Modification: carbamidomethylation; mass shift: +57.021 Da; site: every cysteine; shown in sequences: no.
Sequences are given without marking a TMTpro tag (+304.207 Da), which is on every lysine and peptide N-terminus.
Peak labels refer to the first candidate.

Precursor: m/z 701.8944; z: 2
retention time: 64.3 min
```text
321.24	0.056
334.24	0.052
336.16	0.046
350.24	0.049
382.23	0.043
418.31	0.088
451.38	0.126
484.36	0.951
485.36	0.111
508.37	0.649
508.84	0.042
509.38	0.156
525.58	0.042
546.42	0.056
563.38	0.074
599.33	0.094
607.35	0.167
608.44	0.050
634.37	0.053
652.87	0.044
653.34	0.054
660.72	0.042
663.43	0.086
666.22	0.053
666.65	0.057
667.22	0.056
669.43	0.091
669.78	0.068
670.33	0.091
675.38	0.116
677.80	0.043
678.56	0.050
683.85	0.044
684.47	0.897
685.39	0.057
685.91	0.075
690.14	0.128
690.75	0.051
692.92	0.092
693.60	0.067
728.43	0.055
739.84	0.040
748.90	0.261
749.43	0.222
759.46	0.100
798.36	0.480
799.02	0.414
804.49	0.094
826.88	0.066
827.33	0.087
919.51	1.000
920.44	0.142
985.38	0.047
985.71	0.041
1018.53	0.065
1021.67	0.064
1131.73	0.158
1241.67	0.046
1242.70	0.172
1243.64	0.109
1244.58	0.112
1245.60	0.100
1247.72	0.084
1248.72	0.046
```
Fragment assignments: b1 at 418.31, y4 at 484.36, y4 M+1 at 485.36, b2 at 546.42, y5 at 599.33, b3 at 675.38, parent-H2O++ at 692.92, y6 at 728.43, b4 at 804.49, b5 at 919.51, b5 M+1 at 920.44, b6 at 1018.53, b7 at 1131.73
Candidate sequences:
1. IQEEN[Deamidated]VIPR - secure
Elemental formula: C55[13C]7H104N14[15N]2O20; Calculated monoisotopic mass: 1401.7788 Da; Mass error: -3.3 ppm; Intensity explained: 33%; Protein match: Leucine-rich PPR motif-containing protein, mitochondrial (LRPPRC, P42704); Species: Homo sapiens; Observed mass: 1401.774 Da; Residues whose order the peaks leave open: P8-R9

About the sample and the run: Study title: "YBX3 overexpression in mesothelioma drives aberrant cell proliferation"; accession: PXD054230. The specimen is from Homo sapiens. Experimental condition: material: cultured cells; extract: OOPS interface (RNA-bound proteins); mixed conditions: mesothelioma patient-derived cell lines 7T, 8T, 13T and healthy primary control cells. The peptides result from digestion with trypsin. The instrument was Orbitrap Fusion Lumos, and the fragmentation method was CID. Low-resolution MS/MS; allow 0.5 m/z on fragment masses.